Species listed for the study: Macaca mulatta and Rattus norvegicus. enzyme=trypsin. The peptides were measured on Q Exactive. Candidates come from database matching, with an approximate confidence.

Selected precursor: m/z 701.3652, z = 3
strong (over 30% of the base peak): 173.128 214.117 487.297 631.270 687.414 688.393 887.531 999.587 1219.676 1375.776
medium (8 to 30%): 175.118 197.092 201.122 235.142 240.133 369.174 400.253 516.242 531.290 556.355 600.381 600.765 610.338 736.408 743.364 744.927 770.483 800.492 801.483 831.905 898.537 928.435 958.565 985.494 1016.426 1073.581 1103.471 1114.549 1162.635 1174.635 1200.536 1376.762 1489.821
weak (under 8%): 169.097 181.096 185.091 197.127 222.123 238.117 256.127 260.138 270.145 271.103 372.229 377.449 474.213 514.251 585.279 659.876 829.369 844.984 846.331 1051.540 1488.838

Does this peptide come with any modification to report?
Yes. Mods: cyclisation to pyroglutamate on the N-terminus.

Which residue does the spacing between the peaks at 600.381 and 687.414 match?
The interval measures 87.033 and matches serine (S), residue mass 87.032.

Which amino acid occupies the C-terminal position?
R (arginine).

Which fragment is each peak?
173.128 internal TV-CO, 175.118 y1, 185.091 b3^2, 201.122 internal TV, 222.123 b2-H2O, 240.133 b2, 369.174 b3, 372.229 y3-H2O, 487.297 y4, 514.251 internal PTVTD, 516.242 b4, 600.381 y5, 631.270 b5, 687.414 y6, 736.408 y14^2, 800.492 y7, 829.369 b7, 887.531 y8, 928.435 b8, 958.565 y9, 1051.540 parent^2, 1073.581 y10, 1174.635 y11

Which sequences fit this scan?
(pyro)-QKEFDPTVTDASLSLPSKR
Confidence: near certain
Looks chimeric with: VNNSSLIGVGYTQTLRPGVK (3+, m/z 701.72): 214.117 b2, 400.253 y4, 556.355 y5, 770.483 y7, 898.537 y8, 999.587 y9, 1219.676 y11, 1488.838 y14